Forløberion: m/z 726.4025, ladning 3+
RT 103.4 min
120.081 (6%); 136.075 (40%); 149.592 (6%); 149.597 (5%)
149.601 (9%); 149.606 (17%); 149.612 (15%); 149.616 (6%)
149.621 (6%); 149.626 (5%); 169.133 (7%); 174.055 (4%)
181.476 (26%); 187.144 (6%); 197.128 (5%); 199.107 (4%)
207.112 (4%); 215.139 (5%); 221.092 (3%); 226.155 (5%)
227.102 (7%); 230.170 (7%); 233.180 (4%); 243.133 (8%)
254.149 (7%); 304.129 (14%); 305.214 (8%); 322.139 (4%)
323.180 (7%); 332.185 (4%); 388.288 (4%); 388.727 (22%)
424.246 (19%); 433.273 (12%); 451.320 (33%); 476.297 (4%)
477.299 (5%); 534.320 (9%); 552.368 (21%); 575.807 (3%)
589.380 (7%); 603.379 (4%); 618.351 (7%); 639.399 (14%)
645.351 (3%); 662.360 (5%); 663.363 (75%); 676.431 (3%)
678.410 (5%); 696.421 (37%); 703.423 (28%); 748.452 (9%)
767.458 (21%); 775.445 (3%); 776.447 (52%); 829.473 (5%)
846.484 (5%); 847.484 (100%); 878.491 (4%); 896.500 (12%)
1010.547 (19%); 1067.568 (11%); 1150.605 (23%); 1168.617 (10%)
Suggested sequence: (tmtpro)-QTEIAYGTLEAGSTK(tmtpro) (high, 99%)
Theoretical neutral mass: 2176.1873 Da | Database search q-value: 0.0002 | Precursor neutral mass: 2176.186 Da
Peak labels: 136.075 [imm. Y]; 187.144 [int TL-CO]; 197.128 [int TL-H2O]; 215.139 [int TL]; 221.092 [int YG]; 243.133 [int EI]; 304.129 [int YGT-H2O]; 305.214 [cleaved tag]; 322.139 [int YGT]; 433.273 [b1]; 451.320 [y1]; 534.320 [b2]; 552.368 [y2]; 639.399 [y3]; 645.351 [b3-H2O]; 663.363 [b3]; 678.410 [y4-H2O]; 696.421 [y4]; 748.452 [a4]; 767.458 [y5]; 776.447 [b4]; 829.473 [b5-H2O]; 847.484 [b5]; 878.491 [y6-H2O]; 896.500 [y6]; 1010.547 [b6]; 1067.568 [b7]; 1150.605 [b8-H2O]; 1168.617 [b8]

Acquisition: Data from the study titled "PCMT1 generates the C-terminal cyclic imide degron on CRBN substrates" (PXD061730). Organisms in this study: Homo sapiens and Mus musculus. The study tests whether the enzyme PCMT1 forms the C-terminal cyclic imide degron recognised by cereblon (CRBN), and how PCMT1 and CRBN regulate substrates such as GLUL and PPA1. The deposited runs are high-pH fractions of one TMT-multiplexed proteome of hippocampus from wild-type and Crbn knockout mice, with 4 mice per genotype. Proteins were proteolysed with trypsin. Spectra were recorded on Orbitrap Eclipse using HCD fragmentation.